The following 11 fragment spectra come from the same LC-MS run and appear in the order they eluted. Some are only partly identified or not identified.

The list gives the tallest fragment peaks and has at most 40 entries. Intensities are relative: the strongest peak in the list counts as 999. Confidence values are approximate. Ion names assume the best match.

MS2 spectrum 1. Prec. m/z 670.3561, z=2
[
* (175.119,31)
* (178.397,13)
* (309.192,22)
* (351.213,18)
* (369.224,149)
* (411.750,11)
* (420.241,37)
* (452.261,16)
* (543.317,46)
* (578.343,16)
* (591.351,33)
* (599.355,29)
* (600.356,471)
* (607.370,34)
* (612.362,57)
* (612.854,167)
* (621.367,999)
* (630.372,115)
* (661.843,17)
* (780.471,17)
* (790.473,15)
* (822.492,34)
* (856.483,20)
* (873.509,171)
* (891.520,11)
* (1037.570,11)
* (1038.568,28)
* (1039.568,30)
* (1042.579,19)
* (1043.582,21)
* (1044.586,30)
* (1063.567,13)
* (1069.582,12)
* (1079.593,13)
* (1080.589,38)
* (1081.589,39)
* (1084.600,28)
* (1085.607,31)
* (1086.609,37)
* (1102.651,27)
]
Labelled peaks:
mz,ion
175.119,y1 +R
369.224,y3 +PP
420.241,b1 +(+304.21)-D
790.473,b4 +TLR
351.213,y3-H2O
452.261,y4-H3PO4
822.492,y7-H3PO4
411.750,y7-H3PO4++
873.509,b5-H3PO4
621.367,prec-H3PO4++
661.843,prec-NH3++
Leading candidate: (+304.21)-DTLRT(+79.97)PPR (prob. 0.99)
Elemental formula: C48[13C]7H96N15[15N]2O19P | Calculated mass: 1338.6982 Da | Explained intensity: 51%

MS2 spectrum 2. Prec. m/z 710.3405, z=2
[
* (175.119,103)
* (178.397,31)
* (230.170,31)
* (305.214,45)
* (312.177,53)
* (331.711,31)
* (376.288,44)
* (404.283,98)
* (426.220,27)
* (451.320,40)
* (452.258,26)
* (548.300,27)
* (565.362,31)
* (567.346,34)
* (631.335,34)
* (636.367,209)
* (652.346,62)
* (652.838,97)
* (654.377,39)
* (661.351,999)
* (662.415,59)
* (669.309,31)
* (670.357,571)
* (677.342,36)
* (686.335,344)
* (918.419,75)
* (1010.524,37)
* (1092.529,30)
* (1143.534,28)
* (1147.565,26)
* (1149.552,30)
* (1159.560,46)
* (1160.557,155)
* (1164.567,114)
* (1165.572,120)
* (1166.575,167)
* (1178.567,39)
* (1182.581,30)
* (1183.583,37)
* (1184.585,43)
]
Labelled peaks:
mz,ion
175.119,y1 +R
312.177,y2 +H
426.220,y3 +N
686.335,y5 +PY
404.283,b1 +(+304.21)-V
567.346,b2 +Y
669.309,y5-NH3
918.419,y7-H3PO4
636.367,b3-H3PO4
1010.524,b6-H3PO4
376.288,a1
661.351,prec-H3PO4++
305.214,tag ion
Leading candidate: (+304.21)-VYS(+79.97)PYNHR (prob. 0.99)
Elemental formula: C55[13C]7H92N15[15N]2O19P | Calculated mass: 1418.6669 Da | Explained intensity: 51%

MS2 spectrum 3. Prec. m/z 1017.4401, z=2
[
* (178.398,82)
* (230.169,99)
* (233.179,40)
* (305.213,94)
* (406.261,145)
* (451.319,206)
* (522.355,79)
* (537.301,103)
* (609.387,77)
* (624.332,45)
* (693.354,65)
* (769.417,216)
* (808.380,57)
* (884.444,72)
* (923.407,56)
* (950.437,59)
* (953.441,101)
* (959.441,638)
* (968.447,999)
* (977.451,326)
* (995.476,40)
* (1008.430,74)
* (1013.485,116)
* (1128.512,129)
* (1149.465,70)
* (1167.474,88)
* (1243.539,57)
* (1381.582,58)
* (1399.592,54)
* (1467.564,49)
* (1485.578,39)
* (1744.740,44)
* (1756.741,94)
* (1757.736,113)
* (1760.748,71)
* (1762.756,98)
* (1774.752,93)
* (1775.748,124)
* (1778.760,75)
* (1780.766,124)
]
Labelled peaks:
mz,ion
451.319,y1 +K(+304.21)
522.355,y2 +A
609.387,y3 +S
769.417,y4 +C(+57.02)
884.444,y5 +D
1013.485,y6 +E
1128.512,y7 +D
1243.539,y8 +D
406.261,b1 +(+304.21)-T
537.301,b2 +M
624.332,b3 +S
995.476,y6-H2O
1399.592,y10-H3PO4
693.354,b4-H3PO4
808.380,b5-H3PO4
923.407,b6-H3PO4
1167.474,b8-H3PO4
1485.578,b11-H3PO4
968.447,prec-H3PO4++
1008.430,prec-H2O++
305.213,tag ion
Leading candidate: (+304.21)-TMSS(+79.97)DDEDC(+57.02)SAK(+304.21) (prob. 0.98)
Elemental formula: C65[13C]14H131N16[15N]4O35PS2 | Calculated mass: 2032.8616 Da | Explained intensity: 54%

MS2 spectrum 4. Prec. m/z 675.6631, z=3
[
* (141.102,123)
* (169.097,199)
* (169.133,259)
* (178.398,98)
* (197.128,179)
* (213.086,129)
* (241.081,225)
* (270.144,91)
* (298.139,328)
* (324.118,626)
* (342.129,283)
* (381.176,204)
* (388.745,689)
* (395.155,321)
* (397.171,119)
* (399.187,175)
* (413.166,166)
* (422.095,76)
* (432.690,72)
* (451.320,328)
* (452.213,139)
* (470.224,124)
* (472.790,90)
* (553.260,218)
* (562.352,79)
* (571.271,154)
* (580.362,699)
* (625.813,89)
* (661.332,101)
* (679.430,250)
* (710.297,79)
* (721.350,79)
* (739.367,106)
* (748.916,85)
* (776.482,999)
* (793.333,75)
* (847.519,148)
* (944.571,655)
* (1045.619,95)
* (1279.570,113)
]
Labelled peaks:
mz,ion
451.320,y1 +K(+304.21)
580.362,y2 +E
679.430,y3 +V
776.482,y4 +P
388.745,y4++
847.519,y5 +A
944.571,y6 +P
472.790,y6++
1045.619,y7 +T
562.352,y2-H2O
748.916,y12-H2O++
241.081,b2-H3PO4
342.129,b3-H3PO4
422.095,b3-H2O
413.166,b4-H3PO4
710.297,b7-H3PO4
141.102,internal AP-CO
169.097,internal AP
169.133,internal PV-CO
197.128,internal PV
270.144,internal TAP
298.139,internal PAE
399.187,internal ETAP
470.224,internal PAETA
571.271,internal PAETAT
Leading candidate: (+42.01)-S(+79.97)ETAPAETATPAPVEK(+304.21) (prob. 0.90) or (+42.01)-SET(+79.97)APAETATPAPVEK(+304.21) (prob. 0.05)
The site of the modification is ambiguous.
Elemental formula: C78[13C]7H139N18[15N]2O34P | Calculated mass: 2023.9676 Da | Explained intensity: 73%

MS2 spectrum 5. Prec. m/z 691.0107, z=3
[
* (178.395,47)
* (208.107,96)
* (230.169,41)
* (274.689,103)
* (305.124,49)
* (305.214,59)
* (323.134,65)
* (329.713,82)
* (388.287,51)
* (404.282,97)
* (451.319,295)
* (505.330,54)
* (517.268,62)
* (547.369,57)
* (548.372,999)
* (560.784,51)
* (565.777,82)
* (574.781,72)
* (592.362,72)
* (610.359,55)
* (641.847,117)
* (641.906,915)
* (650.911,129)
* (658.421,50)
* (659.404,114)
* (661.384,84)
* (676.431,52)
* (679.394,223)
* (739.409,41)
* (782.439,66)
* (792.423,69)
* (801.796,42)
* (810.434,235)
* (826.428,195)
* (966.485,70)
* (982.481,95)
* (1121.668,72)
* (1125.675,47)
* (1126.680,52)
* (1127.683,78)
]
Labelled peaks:
mz,ion
451.319,y1 +K(+304.21)
548.372,y2 +P
274.689,y2++
676.431,y3 +Q
404.282,b1 +(+304.21)-V
505.330,b2 +T
592.362,b3 +S
679.394,b4 +S
810.434,b5 +M
658.421,y3-H2O
659.404,y3-NH3
661.384,b4-H2O
792.423,b5-H2O
966.485,b7-H3PO4
782.439,a5
305.214,tag ion
Leading candidate: (+304.21)-VTSSMSS(+79.97)PSM(+15.99)QPK(+304.21) (prob. 0.75) or (+304.21)-VTSSMS(+79.97)SPSM(+15.99)QPK(+304.21) (prob. 0.10) or (+304.21)-VTSSMSSPS(+79.97)M(+15.99)QPK(+304.21) (prob. 0.10)
The site of the modification is ambiguous.

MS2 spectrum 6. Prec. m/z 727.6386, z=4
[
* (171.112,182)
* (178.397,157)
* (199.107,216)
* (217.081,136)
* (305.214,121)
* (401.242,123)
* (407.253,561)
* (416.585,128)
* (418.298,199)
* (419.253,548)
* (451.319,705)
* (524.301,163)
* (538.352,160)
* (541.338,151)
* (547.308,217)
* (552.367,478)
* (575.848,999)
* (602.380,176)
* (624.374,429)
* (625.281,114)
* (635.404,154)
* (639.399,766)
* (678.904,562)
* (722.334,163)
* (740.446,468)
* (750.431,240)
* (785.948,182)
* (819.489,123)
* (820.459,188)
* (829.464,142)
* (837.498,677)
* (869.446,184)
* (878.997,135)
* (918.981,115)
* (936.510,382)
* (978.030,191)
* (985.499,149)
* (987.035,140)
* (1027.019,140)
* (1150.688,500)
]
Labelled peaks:
mz,ion
451.319,y1 +K(+304.21)
552.367,y2 +T
639.399,y3 +S
740.446,y4 +T
837.498,y5 +P
419.253,y5++
418.298,b1 +(+304.21)-I
541.338,b4++ +AC(+57.02)K(+304.21)
985.499,b12++
819.489,y5-H2O
1150.688,b5-H3PO4
575.848,b5-H3PO4++
624.374,b6-H3PO4++
785.948,b9-H3PO4++
829.464,b10-H3PO4++
869.446,b10-H2O++
878.997,b11-H3PO4++
918.981,b11-H2O++
936.510,b12-H3PO4++
987.035,b13-H3PO4++
1027.019,b13-H2O++
171.112,internal TP-CO
199.107,internal TP
217.081,internal ES
625.281,internal PPESVD
305.214,tag ion
Leading candidate: (+304.21)-IAC(+57.02)K(+304.21)S(+79.97)PPPESVDTPTSTK(+304.21) (prob. 0.99)
Elemental formula: C105[13C]21H211N24[15N]6O42PS | Calculated mass: 2906.5282 Da | Explained intensity: 72%

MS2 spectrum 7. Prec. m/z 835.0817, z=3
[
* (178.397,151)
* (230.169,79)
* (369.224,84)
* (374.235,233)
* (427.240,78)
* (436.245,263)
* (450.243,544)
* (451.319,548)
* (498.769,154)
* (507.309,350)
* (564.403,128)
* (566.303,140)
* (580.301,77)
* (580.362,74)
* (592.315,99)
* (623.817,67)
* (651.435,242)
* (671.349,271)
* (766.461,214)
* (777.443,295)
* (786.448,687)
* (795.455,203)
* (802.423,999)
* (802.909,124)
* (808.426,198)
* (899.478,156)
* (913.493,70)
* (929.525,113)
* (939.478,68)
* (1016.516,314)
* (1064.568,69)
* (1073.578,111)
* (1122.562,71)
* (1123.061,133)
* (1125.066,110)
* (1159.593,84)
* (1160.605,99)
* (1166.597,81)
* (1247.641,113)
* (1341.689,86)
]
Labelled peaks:
mz,ion
369.224,y3 +PPR
592.315,y10++
1341.689,y12 +GT
671.349,y12++
939.478,y17++
1016.516,y19++ +PG
1166.597,y10-NH3
1064.568,b8-H3PO4
802.423,prec-H3PO4+++
Leading candidate: (+304.21)-S(+79.97)PGPPQVDGTPTMSLERPPR (prob. 0.90)
Elemental formula: C98[13C]7H173N28[15N]2O36PS | Calculated mass: 2502.2263 Da | Explained intensity: 26%

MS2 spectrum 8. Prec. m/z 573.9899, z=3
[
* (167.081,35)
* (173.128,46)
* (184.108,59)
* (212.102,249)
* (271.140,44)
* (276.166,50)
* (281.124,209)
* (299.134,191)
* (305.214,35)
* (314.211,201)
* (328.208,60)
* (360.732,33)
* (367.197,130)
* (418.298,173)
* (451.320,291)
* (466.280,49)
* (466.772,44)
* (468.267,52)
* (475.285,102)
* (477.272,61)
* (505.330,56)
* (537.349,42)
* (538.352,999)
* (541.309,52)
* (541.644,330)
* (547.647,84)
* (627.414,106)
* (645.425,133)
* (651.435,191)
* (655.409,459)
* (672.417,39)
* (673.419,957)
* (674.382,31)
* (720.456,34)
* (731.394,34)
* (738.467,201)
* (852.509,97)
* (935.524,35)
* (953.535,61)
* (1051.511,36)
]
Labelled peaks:
mz,ion
451.320,y1 +K(+304.21)
538.352,y2 +S
651.435,y3 +L
738.467,y4 +S
852.509,y5 +N
475.285,y6++ +P
418.298,b1 +(+304.21)-I
505.330,b2 +S
720.456,y4-H2O
360.732,y4-H2O++
466.280,y6-H2O++
466.772,y6-NH3++
673.419,b4-H3PO4
1051.511,b7-H2O
184.108,internal PN-CO
212.102,internal PN
281.124,internal PNS-H2O
299.134,internal PNS
305.214,tag ion
Leading candidate: (+304.21)-ISS(+79.97)VPNSLSK(+304.21) (prob. 0.98)
Elemental formula: C60[13C]14H129N14[15N]4O25P | Calculated mass: 1718.9465 Da | Explained intensity: 66%

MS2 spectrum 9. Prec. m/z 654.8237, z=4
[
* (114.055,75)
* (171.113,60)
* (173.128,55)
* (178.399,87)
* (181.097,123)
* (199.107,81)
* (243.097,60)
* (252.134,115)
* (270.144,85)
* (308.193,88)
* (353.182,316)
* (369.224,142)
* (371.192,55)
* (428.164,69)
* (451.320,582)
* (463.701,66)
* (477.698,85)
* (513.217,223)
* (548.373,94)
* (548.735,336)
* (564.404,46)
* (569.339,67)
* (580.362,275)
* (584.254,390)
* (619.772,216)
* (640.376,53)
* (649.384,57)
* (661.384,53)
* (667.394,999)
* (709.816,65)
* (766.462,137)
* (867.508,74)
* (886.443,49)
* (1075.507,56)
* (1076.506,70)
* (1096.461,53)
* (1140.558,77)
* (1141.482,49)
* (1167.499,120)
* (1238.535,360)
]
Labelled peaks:
mz,ion
451.320,y1 +K(+304.21)
580.362,y2 +E
667.394,y3 +S
766.462,y4 +V
867.508,y5 +T
114.055,b1 +(+42.01)-A
243.097,b2 +E
649.384,y3-H2O
252.134,internal APT-H2O
270.144,internal APT
371.192,internal PTAT
Leading candidate: (+42.01)-AEPPS(+79.97)PVHC(+57.02)VAAAAPTATVSEK(+304.21) (prob. 0.80) or (+42.01)-AEPPSPVHC(+57.02)VAAAAPT(+79.97)ATVSEK(+304.21) (prob. 0.05)
The site of the modification is ambiguous.

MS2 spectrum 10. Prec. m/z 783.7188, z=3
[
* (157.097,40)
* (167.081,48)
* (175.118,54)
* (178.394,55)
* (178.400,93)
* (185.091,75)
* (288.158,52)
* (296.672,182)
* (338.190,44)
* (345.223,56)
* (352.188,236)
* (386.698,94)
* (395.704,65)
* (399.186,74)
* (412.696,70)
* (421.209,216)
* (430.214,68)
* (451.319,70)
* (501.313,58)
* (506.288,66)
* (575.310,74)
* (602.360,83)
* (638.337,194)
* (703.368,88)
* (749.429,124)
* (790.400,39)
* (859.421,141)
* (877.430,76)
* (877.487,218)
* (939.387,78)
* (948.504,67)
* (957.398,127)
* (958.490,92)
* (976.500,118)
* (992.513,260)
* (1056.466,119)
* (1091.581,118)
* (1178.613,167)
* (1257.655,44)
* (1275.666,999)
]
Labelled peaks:
mz,ion
175.118,y1 +R
345.223,y3 +GI
501.313,y5 +GV
602.360,y6 +T
749.429,y7 +F
877.487,y8 +Q
992.513,y9 +D
1091.581,y10 +V
1178.613,y11 +S
1275.666,y12 +P
638.337,y12++
506.288,b3 +(+304.21)-GSG
1257.655,y12-H2O
575.310,b4-H3PO4
703.368,b5-H3PO4
790.400,b6-H3PO4
877.430,b7-H3PO4
957.398,b7-H2O
976.500,b8-H3PO4
1056.466,b8-H2O
157.097,internal GV
167.081,internal PS-H2O
185.091,internal PS
399.186,internal PSVD
Leading candidate: (+304.21)-GSGS(+79.97)QSSVPSVDQFTGVGIR (prob. 0.95)
Elemental formula: C90[13C]7H159N26[15N]2O37P | Calculated mass: 2348.1334 Da | Explained intensity: 67%

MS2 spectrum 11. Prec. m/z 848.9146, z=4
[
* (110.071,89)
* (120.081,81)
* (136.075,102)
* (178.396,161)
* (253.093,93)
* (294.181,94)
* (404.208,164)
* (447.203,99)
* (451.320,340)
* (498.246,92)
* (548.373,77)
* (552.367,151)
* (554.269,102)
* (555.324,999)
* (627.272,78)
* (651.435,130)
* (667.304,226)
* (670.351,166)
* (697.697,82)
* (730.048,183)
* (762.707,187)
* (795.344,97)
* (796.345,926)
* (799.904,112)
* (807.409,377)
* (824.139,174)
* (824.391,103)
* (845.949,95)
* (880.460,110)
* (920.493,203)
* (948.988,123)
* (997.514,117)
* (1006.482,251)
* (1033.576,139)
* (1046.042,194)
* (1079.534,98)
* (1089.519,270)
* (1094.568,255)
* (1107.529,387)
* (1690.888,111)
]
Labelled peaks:
mz,ion
555.324,y5
670.351,y6 +D
807.409,y7 +H
404.208,y7++
920.493,y8 +I
1033.576,y9 +L
1690.888,y15
845.949,y15++
762.707,y20+++
667.304,b3 +(+304.21)-SC(+57.02)D
796.345,b4 +E
1006.482,b6 +PL
1107.529,b7 +T
880.460,y16-H3PO4++
948.988,y17-H3PO4++
997.514,y18-H3PO4++
1046.042,y19-H3PO4++
1094.568,y20-H3PO4++
1089.519,b7-H2O
1079.534,a7
253.093,internal HD
110.071,imm H
Leading candidate: (+304.21)-SC(+57.02)DEPLTPPPHS(+79.97)PTSMLQLIHDPVSPR (prob. 0.99)
Elemental formula: C138[13C]7H232N37[15N]2O48PS2 | Calculated mass: 3391.6267 Da | Explained intensity: 71%

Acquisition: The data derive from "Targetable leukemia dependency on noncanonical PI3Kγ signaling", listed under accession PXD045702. The sample was sourced from Homo sapiens. Sample details: extract: phosphopeptide enrichment (Fe-NTA). Peptides were generated by digestion with trypsin. Which instrument and fragmentation? Orbitrap Fusion Lumos and HCD.